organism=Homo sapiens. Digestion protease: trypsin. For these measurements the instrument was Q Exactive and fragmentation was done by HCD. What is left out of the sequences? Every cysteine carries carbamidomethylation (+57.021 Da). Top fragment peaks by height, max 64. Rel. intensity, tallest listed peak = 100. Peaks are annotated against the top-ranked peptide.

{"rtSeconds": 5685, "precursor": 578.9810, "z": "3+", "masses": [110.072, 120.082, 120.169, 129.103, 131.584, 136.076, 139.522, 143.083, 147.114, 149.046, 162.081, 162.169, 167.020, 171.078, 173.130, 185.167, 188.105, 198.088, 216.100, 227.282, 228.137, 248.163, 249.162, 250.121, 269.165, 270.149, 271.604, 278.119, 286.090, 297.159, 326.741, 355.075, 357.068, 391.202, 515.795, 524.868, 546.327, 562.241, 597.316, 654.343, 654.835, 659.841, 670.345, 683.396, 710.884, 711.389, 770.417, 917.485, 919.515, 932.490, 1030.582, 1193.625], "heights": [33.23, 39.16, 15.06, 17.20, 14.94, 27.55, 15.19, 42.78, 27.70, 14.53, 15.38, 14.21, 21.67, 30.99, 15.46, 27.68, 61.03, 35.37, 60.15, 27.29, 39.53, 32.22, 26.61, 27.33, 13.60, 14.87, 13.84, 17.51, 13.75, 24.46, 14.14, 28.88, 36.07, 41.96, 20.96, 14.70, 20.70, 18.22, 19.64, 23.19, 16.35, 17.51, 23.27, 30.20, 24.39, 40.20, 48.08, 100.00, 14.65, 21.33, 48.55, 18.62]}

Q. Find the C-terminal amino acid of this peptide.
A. Residue: lysine (K).

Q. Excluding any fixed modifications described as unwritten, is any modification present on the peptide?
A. No modifications to list.

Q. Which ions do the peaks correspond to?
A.
mz,ion
110.07,Imm-H
120.08,Imm-F
129.10,y1-18
136.08,Imm-Y
147.11,y1
188.11,a2
198.09,b2-18
216.10,b2
228.14,internal LN
248.16,y2
297.16,b3-18
391.20,internal LNY
515.80,y9^2+
546.33,y5
597.32,y10^2+
654.34,y11^2+
683.40,y6
710.88,y12^2+
711.39,y12^2+ 13C
770.42,y7
917.49,y8
1030.58,y9
1193.63,y10

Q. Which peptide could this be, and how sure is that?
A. NTVLNYIFSHAQVTK - 99%

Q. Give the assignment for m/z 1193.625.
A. The ion observed at m/z 1193.625 is y10. It represents the last 10 residues (YIFSHAQVTK), charge 1+.

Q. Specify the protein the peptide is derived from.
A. Acetyl-CoA carboxylase 1 (ACACA, Q13085), residues 1022 to 1036.

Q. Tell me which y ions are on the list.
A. y1, y2, y5, y6, y7, y8, y9, y10, y11 and y12.